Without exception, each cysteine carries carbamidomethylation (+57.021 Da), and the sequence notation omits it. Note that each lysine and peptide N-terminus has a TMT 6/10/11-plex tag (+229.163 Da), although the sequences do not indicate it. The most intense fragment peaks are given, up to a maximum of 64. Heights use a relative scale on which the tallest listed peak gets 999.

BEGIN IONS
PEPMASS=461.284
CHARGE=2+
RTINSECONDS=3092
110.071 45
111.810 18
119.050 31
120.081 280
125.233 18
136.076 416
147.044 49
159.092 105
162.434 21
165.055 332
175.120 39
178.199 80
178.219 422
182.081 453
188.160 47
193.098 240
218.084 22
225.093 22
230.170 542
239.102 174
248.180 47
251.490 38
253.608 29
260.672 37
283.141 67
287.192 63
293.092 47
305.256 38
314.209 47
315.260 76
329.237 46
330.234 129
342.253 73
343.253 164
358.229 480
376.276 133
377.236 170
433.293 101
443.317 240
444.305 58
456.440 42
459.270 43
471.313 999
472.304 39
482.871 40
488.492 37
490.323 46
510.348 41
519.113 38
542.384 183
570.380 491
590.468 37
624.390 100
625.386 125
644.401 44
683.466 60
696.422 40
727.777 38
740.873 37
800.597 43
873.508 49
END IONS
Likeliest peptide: GALVLGY - 98%
Modified residues: only the fixed ones; Formula: C41[13C]4H73N8[15N]O11; Cleavages seen: 6 of 6; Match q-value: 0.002; Source protein: Non-selective voltage-gated ion channel VDAC1 (Vdac1, Q60932); Neutral mass: 920.553 Da; Termini: one end was not made by the enzyme
Annotation: 471.313: b3+; 230.170: tag ion; 570.380: b4+; 358.229: b2+; 182.081: y1+; 136.076: imm(Y); 443.317: a3+; 542.384: a4+; 239.102: y2+; 330.234: a2+; 287.192: b1+; 683.466: b5+

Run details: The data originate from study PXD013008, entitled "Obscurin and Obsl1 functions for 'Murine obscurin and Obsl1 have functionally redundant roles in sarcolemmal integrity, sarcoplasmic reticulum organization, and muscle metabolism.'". Organism(s): Mus musculus. Sample conditions: run type: fraction series; material: soleus muscle. Digest: trypsin. Which instrument and fragmentation? LTQ Orbitrap Elite and HCD.